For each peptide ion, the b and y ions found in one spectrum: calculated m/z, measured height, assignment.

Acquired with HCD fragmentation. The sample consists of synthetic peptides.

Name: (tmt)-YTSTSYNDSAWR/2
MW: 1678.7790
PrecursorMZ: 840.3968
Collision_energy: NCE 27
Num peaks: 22
175.119 360 y1
361.198 30 y2
393.234 370 b1
432.235 30 y3
494.281 150 b2
519.267 999 y4
581.313 70 b3
634.294 50 y5
682.361 100 b4
748.337 50 y6
769.393 90 b5
911.401 60 y7
932.456 70 b6
998.433 70 y8
1046.499 50 b7
1099.480 70 y9
1161.526 490 b8
1186.512 90 y10
1248.558 50 b9
1287.560 190 y11
1319.595 140 b10
1505.675 50 b11

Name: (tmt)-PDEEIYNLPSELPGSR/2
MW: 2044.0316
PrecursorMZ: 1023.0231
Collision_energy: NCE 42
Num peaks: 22
175.119 450 y1
262.151 70 y2
319.172 40 y3
327.223 20 b1
416.225 769 y4
442.250 999 b2
529.309 529 y5
571.292 370 b3
658.352 40 y6
700.335 779 b4
745.384 40 y7
813.419 410 b5
842.437 270 y8
955.521 90 y9
976.482 210 b6
1069.564 70 y10
1090.525 340 b7
1203.609 80 b8
1232.627 70 y11
1345.711 60 y12
1474.754 20 y13
1603.796 30 y14

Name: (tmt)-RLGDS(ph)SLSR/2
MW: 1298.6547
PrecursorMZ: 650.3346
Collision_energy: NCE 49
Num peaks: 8
175.119 999 y1
262.151 160 y2
336.206 230 b4++
375.235 40 y3
386.271 190 b1
462.267 100 y4
556.377 90 b3
671.404 200 b4

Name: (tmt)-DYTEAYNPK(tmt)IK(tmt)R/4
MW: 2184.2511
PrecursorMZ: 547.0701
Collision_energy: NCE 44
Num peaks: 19
175.119 769 y1
323.234 50 y3++
345.197 999 b1
367.262 70 y5+++
483.310 70 y8+++
508.260 480 b2
550.389 190 y5++
607.411 80 y6++
609.308 450 b3
614.361 60 y11+++
671.054 60 b11+++
688.943 140 y7++
724.461 110 y8++
738.351 859 b4
788.982 90 y9++
809.388 509 b5
839.506 110 y10++
972.451 120 b6
1086.494 70 b7

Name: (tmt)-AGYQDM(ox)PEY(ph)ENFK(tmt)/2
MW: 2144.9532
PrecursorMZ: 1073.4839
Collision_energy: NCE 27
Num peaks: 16
301.207 170 b1
358.229 70 b2
376.276 260 y1
521.292 190 b3
523.344 130 y2
637.387 150 y3
649.351 130 b4
764.378 999 b5
766.430 70 y4
911.413 240 b6
1009.459 70 y5
1137.508 50 b8
1138.502 40 y6
1235.555 230 y7
1382.590 240 y8
1509.581 50 b10

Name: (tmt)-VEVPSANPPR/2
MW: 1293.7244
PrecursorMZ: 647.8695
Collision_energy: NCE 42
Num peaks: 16
175.119 220 y1
272.172 70 y2
329.239 330 b1
369.224 440 y3
458.281 999 b2
483.267 60 y4
554.305 40 y5
557.350 599 b3
641.337 40 y6
654.402 20 b4
738.389 350 y7
741.434 130 b5
812.472 140 b6
837.458 190 y8
926.514 170 b7
966.500 180 y9